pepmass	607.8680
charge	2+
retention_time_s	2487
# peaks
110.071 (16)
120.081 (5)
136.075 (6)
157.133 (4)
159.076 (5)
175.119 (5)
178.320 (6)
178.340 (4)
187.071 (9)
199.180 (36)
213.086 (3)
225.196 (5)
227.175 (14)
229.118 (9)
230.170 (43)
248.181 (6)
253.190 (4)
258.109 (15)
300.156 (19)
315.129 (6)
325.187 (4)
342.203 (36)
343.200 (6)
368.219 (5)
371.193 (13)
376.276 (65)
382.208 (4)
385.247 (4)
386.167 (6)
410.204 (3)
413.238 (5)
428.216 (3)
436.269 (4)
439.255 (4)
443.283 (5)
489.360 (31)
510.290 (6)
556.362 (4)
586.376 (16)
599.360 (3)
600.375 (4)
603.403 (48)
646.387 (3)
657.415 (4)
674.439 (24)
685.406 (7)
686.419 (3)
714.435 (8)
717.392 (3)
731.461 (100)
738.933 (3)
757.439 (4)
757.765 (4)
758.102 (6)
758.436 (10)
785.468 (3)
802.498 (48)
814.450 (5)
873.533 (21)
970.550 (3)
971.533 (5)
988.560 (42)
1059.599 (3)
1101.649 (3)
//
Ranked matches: {"ILDAAGANLK[+229.1629]": "99%"}
PTMs: a TMT 6/10/11-plex tag on K10 | Calculated monoisotopic mass: 1213.7233 Da | Mass error: -1.5 ppm | Bonds covered: 9 of 9 | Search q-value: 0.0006 | Protein: Glyoxylate reductase/hydroxypyruvate reductase (GRHPR, Q9UBQ7) | Measured neutral mass: 1213.721 Da
Peak assignments: internal DA-CO 159.076, internal DA 187.071, a2 199.180, b2 227.175, internal LD 229.118, cleaved tag 230.170, internal DAA 258.109, internal LDA 300.156, internal DAAG 315.129, b3 342.203, internal LDAA 371.193, y1 376.276, a4 385.247, b4 413.238, y2 489.360, y3-NH3 586.376, p-NH3(2+) 599.360, y3 603.403, y4-NH3 657.415, y4 674.439, y5-NH3 714.435, y5 731.461, y6-NH3 785.468, y6 802.498, y7 873.533, y8-H2O 970.550, y8-NH3 971.533, y8 988.560, y9 1101.649

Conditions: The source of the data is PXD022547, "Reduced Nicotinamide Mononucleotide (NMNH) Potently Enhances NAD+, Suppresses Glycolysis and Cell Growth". Organism(s): Homo sapiens. Sample details: material: cultured cells. The digesting enzyme was trypsin. These are HCD spectra acquired on Orbitrap Fusion Lumos.